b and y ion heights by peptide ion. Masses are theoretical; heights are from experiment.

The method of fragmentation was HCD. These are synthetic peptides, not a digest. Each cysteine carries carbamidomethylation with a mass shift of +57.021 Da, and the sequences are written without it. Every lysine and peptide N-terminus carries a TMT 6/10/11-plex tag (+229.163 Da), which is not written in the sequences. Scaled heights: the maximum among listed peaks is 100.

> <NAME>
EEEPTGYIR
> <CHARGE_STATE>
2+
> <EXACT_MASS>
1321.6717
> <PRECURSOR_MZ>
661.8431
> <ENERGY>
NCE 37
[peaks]
* (175.119;71) [y(1)]
* (288.203;8) [y(2)]
* (359.213;32) [b(1)]
* (488.255;45) [b(2)]
* (508.288;8) [y(4)]
* (617.298;95) [b(3)]
* (706.388;100) [y(6)]
* (714.351;9) [b(4)]
* (815.398;22) [b(5)]
* (835.431;36) [y(7)]
* (872.420;98) [b(6)]
* (964.473;50) [y(8)]
* (1035.483;72) [b(7)]
* (1148.567;34) [b(8)]
//

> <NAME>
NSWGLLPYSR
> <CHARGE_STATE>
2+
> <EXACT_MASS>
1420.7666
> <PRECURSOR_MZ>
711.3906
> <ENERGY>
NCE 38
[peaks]
* (175.119;75) [y(1)]
* (262.151;13) [y(2)]
* (344.213;58) [b(1)]
* (425.214;4) [y(3)]
* (431.245;43) [b(2)]
* (522.267;59) [y(4)]
* (617.324;18) [b(3)]
* (635.351;16) [y(5)]
* (674.346;70) [b(4)]
* (748.435;7) [y(6)]
* (787.430;100) [b(5)]
* (805.457;27) [y(7)]
* (900.514;61) [b(6)]
* (991.536;18) [y(8)]
* (1078.568;23) [y(9)]
* (1160.630;2) [b(8)]
* (1247.662;7) [b(9)]
//

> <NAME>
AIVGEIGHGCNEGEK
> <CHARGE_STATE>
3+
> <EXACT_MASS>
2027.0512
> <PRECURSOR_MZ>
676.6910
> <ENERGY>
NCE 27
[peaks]
* (301.207;17) [b(1)]
* (376.276;43) [y(1)]
* (414.291;17) [b(2)]
* (503.798;100) [b(8)++]
* (505.318;13) [y(2)]
* (511.742;12) [y(7)++]
* (513.360;16) [b(3)]
* (532.309;70) [b(9)++]
* (562.340;90) [y(3)]
* (570.381;7) [b(4)]
* (580.272;81) [y(8)++]
* (608.783;47) [y(9)++]
* (612.324;54) [b(10)++]
* (665.325;72) [y(10)++]
* (669.345;51) [b(11)++]
* (691.382;35) [y(4)]
* (699.424;80) [b(5)]
* (733.867;79) [b(12)++]
* (758.357;9) [y(12)++]
* (762.377;11) [b(13)++]
* (805.425;38) [y(5)]
* (807.891;9) [y(13)++]
* (812.508;31) [b(6)]
* (826.899;22) [b(14)++]
* (864.433;8) [y(14)++]
* (869.529;84) [b(7)]
* (965.456;25) [y(6)]
* (1006.588;12) [b(8)]
* (1022.477;82) [y(7)]
* (1216.558;4) [y(9)]
//

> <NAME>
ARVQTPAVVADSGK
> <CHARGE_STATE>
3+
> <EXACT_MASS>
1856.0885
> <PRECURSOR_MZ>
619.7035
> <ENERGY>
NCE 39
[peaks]
* (229.158;6) [b(2)++]
* (260.668;3) [y(3)++]
* (278.692;1) [b(3)++]
* (301.207;1) [b(1)]
* (342.721;6) [b(4)++]
* (376.276;17) [y(1)]
* (393.245;12) [b(5)++]
* (433.297;32) [y(2)]
* (441.772;10) [b(6)++]
* (457.308;2) [b(2)]
* (477.290;100) [b(7)++]
* (520.329;76) [y(3)]
* (526.824;98) [b(8)++]
* (556.377;2) [b(3)]
* (576.359;42) [b(9)++]
* (587.337;2) [y(10)++]
* (611.877;13) [b(10)++]
* (635.356;50) [y(4)]
* (669.391;21) [b(11)++]
* (684.435;2) [b(4)]
* (706.393;62) [y(5)]
* (712.907;2) [b(12)++]
* (785.483;4) [b(5)]
* (805.462;25) [y(6)]
* (904.530;5) [y(7)]
* (953.573;16) [b(7)]
* (975.567;2) [y(8)]
* (1052.641;13) [b(8)]
* (1072.620;3) [y(9)]
* (1151.710;2) [b(9)]
* (1337.774;2) [b(11)]
//

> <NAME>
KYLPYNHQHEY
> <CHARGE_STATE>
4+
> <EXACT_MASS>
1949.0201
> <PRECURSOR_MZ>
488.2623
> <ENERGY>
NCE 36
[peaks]
* (182.081;17) [y(1)]
* (294.218;9) [b(1)++]
* (375.749;47) [b(2)++]
* (432.291;100) [b(3)++]
* (448.183;9) [y(3)]
* (458.936;11) [b(7)+++]
* (480.818;8) [b(4)++]
* (501.622;7) [b(8)+++]
* (562.349;24) [b(5)++]
* (587.428;3) [b(1)]
* (619.371;56) [b(6)++]
* (687.900;17) [b(7)++]
* (713.300;3) [y(5)]
* (750.491;6) [b(2)]
* (751.930;10) [b(8)++]
* (827.343;3) [y(6)]
* (863.576;13) [b(3)]
* (1123.692;2) [b(5)]
* (1237.734;10) [b(6)]
//

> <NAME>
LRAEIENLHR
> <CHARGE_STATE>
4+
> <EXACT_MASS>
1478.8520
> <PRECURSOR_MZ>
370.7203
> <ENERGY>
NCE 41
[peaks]
* (156.593;12) [y(2)++]
* (175.119;54) [y(1)]
* (213.135;2) [y(3)++]
* (250.181;23) [b(2)++]
* (285.700;7) [b(3)++]
* (312.178;40) [y(2)]
* (343.254;7) [b(1)]
* (350.221;100) [b(4)++]
* (406.763;7) [b(5)++]
* (425.262;7) [y(3)]
* (471.285;12) [b(6)++]
* (499.355;1) [b(2)]
* (528.306;5) [b(7)++]
* (539.305;4) [y(4)]
* (570.393;1) [b(3)]
* (668.347;2) [y(5)]
* (699.435;9) [b(4)]
* (812.519;2) [b(5)]
* (941.562;1) [b(6)]
//

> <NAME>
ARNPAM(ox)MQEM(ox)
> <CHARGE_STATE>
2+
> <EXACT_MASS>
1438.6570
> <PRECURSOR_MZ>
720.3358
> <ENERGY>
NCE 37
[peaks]
* (166.053;85) [y(1)]
* (295.096;19) [y(2)]
* (301.207;10) [b(1)]
* (370.224;42) [b(5)++]
* (423.154;10) [y(3)]
* (443.742;56) [b(6)++]
* (457.308;27) [b(2)]
* (509.262;21) [b(7)++]
* (571.351;54) [b(3)]
* (573.292;100) [b(8)++]
* (637.813;52) [b(9)++]
* (739.441;52) [b(5)]
* (886.477;29) [b(6)]
* (1017.517;23) [b(7)]
* (1145.576;17) [b(8)]
//

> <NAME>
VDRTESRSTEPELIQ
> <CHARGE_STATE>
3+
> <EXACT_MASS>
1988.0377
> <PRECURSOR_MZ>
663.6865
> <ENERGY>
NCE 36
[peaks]
* (147.076;54) [y(1)]
* (260.160;15) [y(2)]
* (300.687;3) [b(3)++]
* (329.239;1) [b(1)]
* (415.732;4) [b(5)++]
* (444.266;9) [b(2)]
* (537.299;3) [b(7)++]
* (599.340;3) [y(5)]
* (631.339;3) [b(9)++]
* (695.346;1) [y(12)++]
* (695.860;19) [b(10)++]
* (744.386;2) [b(11)++]
* (773.397;3) [y(13)++]
* (808.908;100) [b(12)++]
* (829.430;1) [y(7)]
* (830.457;4) [b(5)]
* (865.450;42) [b(13)++]
* (917.489;5) [b(6)]
* (921.992;7) [b(14)++]
//

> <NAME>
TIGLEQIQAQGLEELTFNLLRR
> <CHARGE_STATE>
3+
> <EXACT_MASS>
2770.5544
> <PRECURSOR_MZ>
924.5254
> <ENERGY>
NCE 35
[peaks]
* (175.119;49) [y(1)]
* (279.198;2) [y(4)++]
* (331.220;38) [y(2)]
* (336.219;4) [y(5)++]
* (409.753;5) [y(6)++]
* (444.304;24) [y(3)]
* (460.277;6) [y(7)++]
* (501.323;26) [b(3)]
* (516.819;25) [y(8)++]
* (581.341;26) [y(9)++]
* (614.407;43) [b(4)]
* (645.862;5) [y(10)++]
* (671.431;3) [y(5)]
* (702.404;5) [y(11)++]
* (730.915;14) [y(12)++]
* (743.450;53) [b(5)]
* (794.944;7) [y(13)++]
* (818.500;4) [y(6)]
* (830.462;14) [y(14)++]
* (871.509;100) [b(6)]
* (894.492;12) [y(15)++]
* (951.034;10) [y(16)++]
* (984.593;48) [b(7)]
* (1015.063;21) [y(17)++]
* (1032.631;7) [y(8)]
* (1079.584;14) [y(18)++]
* (1112.651;28) [b(8)]
* (1136.126;9) [y(19)++]
* (1161.674;7) [y(9)]
* (1164.637;41) [y(20)++]
* (1183.688;18) [b(9)]
* (1221.179;32) [y(21)++]
* (1290.716;10) [y(10)]
* (1299.229;29) [b(21)++]
* (1311.747;9) [b(10)]
* (1368.768;5) [b(11)]
* (1403.801;2) [y(11)]
* (1460.822;7) [y(12)]
* (1481.853;3) [b(12)]
* (1588.881;2) [y(13)]
* (1610.895;3) [b(13)]
* (1659.918;4) [y(14)]
* (1739.938;2) [b(14)]
* (1787.976;1) [y(15)]
//

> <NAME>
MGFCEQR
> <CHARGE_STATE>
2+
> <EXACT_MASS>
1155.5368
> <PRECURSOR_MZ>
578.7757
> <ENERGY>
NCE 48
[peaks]
* (175.119;100) [y(1)]
* (303.178;70) [y(2)]
* (361.211;42) [b(1)]
* (418.232;90) [b(2)]
* (432.220;5) [y(3)]
* (565.301;38) [b(3)]
* (592.251;3) [y(4)]
* (725.331;8) [b(4)]
* (739.319;1) [y(5)]
* (796.341;5) [y(6)]
* (854.374;2) [b(5)]
//

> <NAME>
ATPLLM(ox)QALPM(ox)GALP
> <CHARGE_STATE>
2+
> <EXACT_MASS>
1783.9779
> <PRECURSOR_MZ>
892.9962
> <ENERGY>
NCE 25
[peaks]
* (116.071;2) [y(1)]
* (229.155;5) [y(2)]
* (402.255;3) [b(2)]
* (601.301;18) [y(6)]
* (612.392;2) [b(4)]
* (725.476;4) [b(5)]
* (872.511;4) [b(6)]
* (1000.570;3) [b(7)]
* (1071.607;12) [b(8)]
* (1184.691;100) [b(9)]
* (1556.838;1) [b(13)]
//

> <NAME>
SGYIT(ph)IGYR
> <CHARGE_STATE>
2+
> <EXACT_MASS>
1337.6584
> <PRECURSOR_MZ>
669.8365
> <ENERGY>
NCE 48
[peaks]
* (175.119;88) [y(1)]
* (317.202;26) [b(1)]
* (338.182;10) [y(2)]
* (374.224;67) [b(2)]
* (395.204;19) [y(3)]
* (508.288;21) [y(4)]
* (537.287;100) [b(3)]
* (650.371;22) [b(4)]
//

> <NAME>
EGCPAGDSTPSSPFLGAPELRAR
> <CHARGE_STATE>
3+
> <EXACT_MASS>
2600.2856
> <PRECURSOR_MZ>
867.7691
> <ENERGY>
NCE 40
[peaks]
* (175.119;23) [y(1)]
* (246.156;8) [y(2)]
* (258.174;13) [y(4)++]
* (359.213;20) [b(1)]
* (371.222;10) [y(6)++]
* (402.257;2) [y(3)]
* (406.741;4) [y(7)++]
* (416.234;13) [b(2)]
* (435.251;6) [y(8)++]
* (491.793;5) [y(9)++]
* (515.341;13) [y(4)]
* (565.327;3) [y(10)++]
* (576.265;100) [b(3)]
* (613.854;19) [y(11)++]
* (657.370;8) [y(12)++]
* (673.318;5) [b(4)]
* (700.886;2) [y(13)++]
* (741.437;20) [y(6)]
* (744.355;33) [b(5)]
* (749.412;19) [y(14)++]
* (799.936;3) [y(15)++]
* (801.376;14) [b(6)]
* (812.474;7) [y(7)]
* (843.452;26) [y(16)++]
* (869.495;29) [y(8)]
* (916.403;70) [b(7)]
* (929.476;2) [y(18)++]
* (982.579;14) [y(9)]
* (1003.435;28) [b(8)]
* (1013.521;9) [y(20)++]
* (1104.483;37) [b(9)]
* (1122.047;5) [y(22)++]
* (1129.648;8) [y(10)]
* (1214.094;3) [b(22)++]
* (1226.700;22) [y(11)]
* (1288.568;4) [b(11)]
* (1313.732;4) [y(12)]
* (1375.600;4) [b(12)]
* (1400.765;3) [y(13)]
* (1497.817;6) [y(14)]
//

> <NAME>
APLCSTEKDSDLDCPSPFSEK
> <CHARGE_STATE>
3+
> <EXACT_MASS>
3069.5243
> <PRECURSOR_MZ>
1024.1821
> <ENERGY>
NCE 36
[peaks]
* (301.207;72) [b(1)]
* (376.276;70) [y(1)]
* (398.260;12) [b(2)]
* (505.318;10) [y(2)]
* (511.344;12) [b(3)]
* (592.350;27) [y(3)]
* (673.381;9) [b(8)++]
* (730.895;41) [b(9)++]
* (739.419;13) [y(4)]
* (831.924;68) [b(11)++]
* (836.472;72) [y(5)]
* (888.466;8) [b(12)++]
* (923.504;18) [y(6)]
* (945.980;100) [b(13)++]
* (988.497;16) [b(7)]
* (1020.556;54) [y(7)]
* (1025.995;22) [b(14)++]
* (1118.037;14) [b(16)++]
* (1180.587;52) [y(8)]
* (1385.669;28) [y(20)++]
* (1408.698;21) [y(10)]
* (1610.757;13) [y(12)]
//